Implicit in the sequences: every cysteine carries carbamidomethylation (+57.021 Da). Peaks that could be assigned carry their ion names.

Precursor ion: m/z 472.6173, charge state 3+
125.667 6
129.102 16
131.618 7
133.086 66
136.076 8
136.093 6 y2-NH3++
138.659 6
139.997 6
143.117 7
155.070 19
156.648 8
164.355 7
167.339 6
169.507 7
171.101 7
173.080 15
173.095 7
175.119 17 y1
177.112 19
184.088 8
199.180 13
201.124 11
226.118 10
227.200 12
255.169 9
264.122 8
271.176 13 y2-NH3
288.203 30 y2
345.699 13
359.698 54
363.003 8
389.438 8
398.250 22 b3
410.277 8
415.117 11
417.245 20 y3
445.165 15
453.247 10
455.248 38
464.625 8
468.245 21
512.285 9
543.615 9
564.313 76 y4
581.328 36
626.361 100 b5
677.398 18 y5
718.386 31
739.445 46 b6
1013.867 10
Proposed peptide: RLQIDLLFELR (confidence 99%)
Mods: none
Elemental formula: C65H110N18O17
Calculated mass: 1414.8296 Da
Mass error: +0.3 ppm
Share of listed intensity explained: 38%

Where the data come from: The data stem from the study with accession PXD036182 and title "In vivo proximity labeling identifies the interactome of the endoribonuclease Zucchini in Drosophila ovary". Organism(s): Drosophila melanogaster. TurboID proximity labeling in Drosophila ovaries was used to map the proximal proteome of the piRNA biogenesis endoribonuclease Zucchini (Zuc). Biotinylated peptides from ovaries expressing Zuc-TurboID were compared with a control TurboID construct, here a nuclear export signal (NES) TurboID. Recorded for this sample: material: ovary; extract: streptavidin-enriched biotinylated peptides. Proteins were cut into peptides with trypsin. Peptides were fragmented with HCD and the spectra were recorded on Orbitrap Eclipse.